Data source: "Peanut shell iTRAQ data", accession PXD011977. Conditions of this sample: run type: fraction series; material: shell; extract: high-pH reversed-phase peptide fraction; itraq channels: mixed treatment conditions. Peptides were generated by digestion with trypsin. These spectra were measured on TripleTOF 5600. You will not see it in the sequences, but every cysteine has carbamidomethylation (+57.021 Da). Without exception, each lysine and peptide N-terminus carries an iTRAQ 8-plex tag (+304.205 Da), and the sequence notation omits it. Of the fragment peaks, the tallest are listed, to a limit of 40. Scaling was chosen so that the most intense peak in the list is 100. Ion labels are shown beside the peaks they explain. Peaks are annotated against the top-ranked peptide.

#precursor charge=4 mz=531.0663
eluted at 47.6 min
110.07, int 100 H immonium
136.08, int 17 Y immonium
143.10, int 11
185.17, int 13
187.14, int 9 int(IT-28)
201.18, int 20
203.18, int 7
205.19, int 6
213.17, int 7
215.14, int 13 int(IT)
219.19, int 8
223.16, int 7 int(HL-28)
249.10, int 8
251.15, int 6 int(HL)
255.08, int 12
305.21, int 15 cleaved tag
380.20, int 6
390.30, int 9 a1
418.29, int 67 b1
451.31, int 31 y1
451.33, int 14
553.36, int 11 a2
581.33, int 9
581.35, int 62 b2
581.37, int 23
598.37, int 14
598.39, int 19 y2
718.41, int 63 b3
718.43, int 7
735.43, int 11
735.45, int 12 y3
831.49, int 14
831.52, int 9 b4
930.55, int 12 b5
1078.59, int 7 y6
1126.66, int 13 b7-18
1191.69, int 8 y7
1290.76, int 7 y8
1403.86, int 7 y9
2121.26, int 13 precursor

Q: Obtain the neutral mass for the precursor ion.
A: 2120.236 Da, which is the difference m/z − 1.00728 multiplied by 4.

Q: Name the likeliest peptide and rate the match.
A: LYHLVITLEHFK - 99%